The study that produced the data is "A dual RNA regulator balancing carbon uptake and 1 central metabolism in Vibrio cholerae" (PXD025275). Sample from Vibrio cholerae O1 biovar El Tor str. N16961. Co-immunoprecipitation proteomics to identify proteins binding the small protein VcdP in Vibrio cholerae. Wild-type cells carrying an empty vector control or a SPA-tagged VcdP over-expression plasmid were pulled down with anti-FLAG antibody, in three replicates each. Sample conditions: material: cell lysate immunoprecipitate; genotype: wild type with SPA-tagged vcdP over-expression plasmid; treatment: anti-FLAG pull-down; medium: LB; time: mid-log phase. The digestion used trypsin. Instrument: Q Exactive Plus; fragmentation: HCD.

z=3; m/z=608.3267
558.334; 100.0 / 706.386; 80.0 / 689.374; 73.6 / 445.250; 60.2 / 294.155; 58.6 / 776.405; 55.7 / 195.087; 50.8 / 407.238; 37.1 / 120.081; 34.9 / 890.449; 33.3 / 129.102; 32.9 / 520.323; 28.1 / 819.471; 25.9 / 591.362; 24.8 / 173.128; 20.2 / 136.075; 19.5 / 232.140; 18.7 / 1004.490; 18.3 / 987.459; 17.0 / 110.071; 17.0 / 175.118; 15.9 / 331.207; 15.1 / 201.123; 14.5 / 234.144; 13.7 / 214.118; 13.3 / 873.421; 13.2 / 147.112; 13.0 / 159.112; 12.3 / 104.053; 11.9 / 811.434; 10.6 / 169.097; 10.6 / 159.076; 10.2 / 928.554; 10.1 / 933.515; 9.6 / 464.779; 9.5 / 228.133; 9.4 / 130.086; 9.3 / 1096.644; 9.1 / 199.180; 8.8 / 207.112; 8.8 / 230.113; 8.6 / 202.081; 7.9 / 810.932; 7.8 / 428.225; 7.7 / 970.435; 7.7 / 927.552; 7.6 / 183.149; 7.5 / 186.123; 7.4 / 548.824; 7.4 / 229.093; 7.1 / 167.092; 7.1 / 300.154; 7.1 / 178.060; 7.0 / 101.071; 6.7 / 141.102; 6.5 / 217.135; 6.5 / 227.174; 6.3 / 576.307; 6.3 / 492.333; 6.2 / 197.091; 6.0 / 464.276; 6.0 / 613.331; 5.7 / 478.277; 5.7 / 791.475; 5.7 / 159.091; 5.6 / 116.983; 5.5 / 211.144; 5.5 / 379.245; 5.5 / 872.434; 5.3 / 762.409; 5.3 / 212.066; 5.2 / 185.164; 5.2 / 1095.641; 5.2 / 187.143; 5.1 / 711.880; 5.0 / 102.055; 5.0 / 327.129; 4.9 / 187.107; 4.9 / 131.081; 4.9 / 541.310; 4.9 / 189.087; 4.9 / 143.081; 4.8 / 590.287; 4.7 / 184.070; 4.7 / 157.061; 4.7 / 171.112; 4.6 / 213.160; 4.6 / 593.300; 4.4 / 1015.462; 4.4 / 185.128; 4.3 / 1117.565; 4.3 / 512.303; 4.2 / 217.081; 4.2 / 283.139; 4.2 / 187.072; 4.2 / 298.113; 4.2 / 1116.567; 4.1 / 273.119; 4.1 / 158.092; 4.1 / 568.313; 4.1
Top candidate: GHVILADINNSMLNVGR
Confidence: high
Alternative assignments: none
Modifications: none
Theoretical neutral mass: 1821.9520 Da
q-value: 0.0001
Organism: Vibrio cholerae
Residues whose order the peaks leave open: G1-H2
Matched peaks: 104.053 -> imm(M) | 110.071 -> imm(H) | 158.092 -> y1-NH3 | 159.076 -> AD-CO internal | 167.092 -> a2 | 175.118 -> y1 | 184.070 -> NS-H2O internal | 185.128 -> LA internal | 185.164 -> VI-CO internal | 186.123 -> NV-CO internal | 187.072 -> AD internal | 195.087 -> b2 | 199.180 -> IL-CO internal | 202.081 -> NS internal | 213.160 -> VI internal | 214.118 -> NV internal | 227.174 -> IL internal | 228.133 -> IN internal | 229.093 -> NN internal | 232.140 -> y2 | 294.155 -> b3 | 300.154 -> LAD internal | 331.207 -> y3 | 379.245 -> a4 | 407.238 -> b4 | 428.225 -> y4-NH3 | 445.250 -> y4 | 520.323 -> b5 | 541.310 -> y5-NH3 | 558.334 -> y5 | 591.362 -> b6 | 689.374 -> y6 | 706.386 -> b7 | 776.405 -> y7 | 791.475 -> a8 | 819.471 -> b8 | 872.434 -> y8-H2O | 873.421 -> y8-NH3 | 890.449 -> y8 | 933.515 -> b9 | 987.459 -> y9-NH3 | 1004.490 -> y9 | 1116.567 -> b11-H2O | 1117.565 -> y10